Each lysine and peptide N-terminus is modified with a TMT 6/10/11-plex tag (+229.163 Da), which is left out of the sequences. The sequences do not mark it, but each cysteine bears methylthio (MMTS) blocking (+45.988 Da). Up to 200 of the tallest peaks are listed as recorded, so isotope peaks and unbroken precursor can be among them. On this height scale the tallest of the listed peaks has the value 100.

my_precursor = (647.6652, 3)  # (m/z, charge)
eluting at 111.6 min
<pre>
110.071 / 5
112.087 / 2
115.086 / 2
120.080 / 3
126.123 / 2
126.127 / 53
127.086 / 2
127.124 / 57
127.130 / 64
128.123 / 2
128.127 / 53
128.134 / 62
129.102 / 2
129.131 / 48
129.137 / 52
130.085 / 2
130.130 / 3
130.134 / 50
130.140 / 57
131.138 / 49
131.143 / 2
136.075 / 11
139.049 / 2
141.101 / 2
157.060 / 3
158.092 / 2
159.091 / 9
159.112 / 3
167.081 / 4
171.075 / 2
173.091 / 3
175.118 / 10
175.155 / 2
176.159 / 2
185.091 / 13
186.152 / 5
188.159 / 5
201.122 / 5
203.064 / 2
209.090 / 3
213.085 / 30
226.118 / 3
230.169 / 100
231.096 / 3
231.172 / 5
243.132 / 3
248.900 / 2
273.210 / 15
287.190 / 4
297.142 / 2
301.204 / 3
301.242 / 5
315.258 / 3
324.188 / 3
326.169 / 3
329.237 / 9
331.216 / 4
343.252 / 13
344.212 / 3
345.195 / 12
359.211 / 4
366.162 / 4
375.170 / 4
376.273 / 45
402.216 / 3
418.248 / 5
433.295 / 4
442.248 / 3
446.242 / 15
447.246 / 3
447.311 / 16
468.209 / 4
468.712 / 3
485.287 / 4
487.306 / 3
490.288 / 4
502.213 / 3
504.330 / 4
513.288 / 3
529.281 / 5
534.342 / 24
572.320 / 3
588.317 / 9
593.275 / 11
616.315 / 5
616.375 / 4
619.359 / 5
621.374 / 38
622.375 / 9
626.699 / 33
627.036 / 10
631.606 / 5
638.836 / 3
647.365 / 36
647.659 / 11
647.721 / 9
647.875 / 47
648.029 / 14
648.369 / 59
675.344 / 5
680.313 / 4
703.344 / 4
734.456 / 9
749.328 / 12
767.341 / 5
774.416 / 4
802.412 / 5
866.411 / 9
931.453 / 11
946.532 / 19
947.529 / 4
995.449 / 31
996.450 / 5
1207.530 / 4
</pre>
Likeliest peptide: DTM[+15.9949]SSVEPDISSAK - near certain
Modified residues: oxidation on M3; Monoisotopic mass: 1939.9814 Da; Precursor mass error: -3.9 ppm; Intensity explained: 65%; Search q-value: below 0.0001; Protein match: Microtubule-associated protein 4 (Map4, Q5M7W5); Residues: 320-333; Taxon: Rattus norvegicus; Measured neutral mass: 1939.974 Da
Annotated peaks: 230.169 is intact tag, 127.130 is reporter, 128.134 is reporter, 130.140 is reporter, 127.124 is reporter, 128.127 is reporter, 126.127 is reporter, 129.137 is reporter, 130.134 is reporter, 131.138 is reporter, 129.131 is reporter, 376.273 is y1, 621.374 is y4, 995.449 is b7, 534.342 is y3, 946.532 is y7, 447.311 is y2, 446.242 is b2, 345.195 is b1, 749.328 is b5-H2O, 931.453 is b7-CH4SO, 593.275 is b3, 866.411 is b6, 622.375 is y4 isotope, 734.456 is y5, 767.341 is b5, 418.248 is a2, 529.281 is b3-CH4SO, 996.450 is b7 isotope, 802.412 is b6-CH4SO, 616.315 is b4-CH4SO, 231.172 is intact tag isotope, 703.344 is b5-CH4SO, 1207.530 is b9, 947.529 is y7 isotope, 680.313 is b4, 326.169 is internal VEP, 447.246 is b2 isotope, 130.130 is reporter, 131.143 is reporter, 128.123 is reporter, 126.123 is reporter

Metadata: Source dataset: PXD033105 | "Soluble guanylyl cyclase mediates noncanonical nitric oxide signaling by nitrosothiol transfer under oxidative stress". Species listed for the study: Mus musculus and Rattus norvegicus. The study asks how soluble guanylyl cyclase (GC1) alpha subunit transfers nitrosothiols to other proteins (transnitrosation) under oxidative stress, including to oxidized thioredoxin 1 and RhoA. Cysteine S-nitrosation targets were identified by TMT-labelled quantitative proteomics with biotin-switch enrichment of modified peptides. Proteolysis: trypsin. Note that the instrument was Q Exactive HF.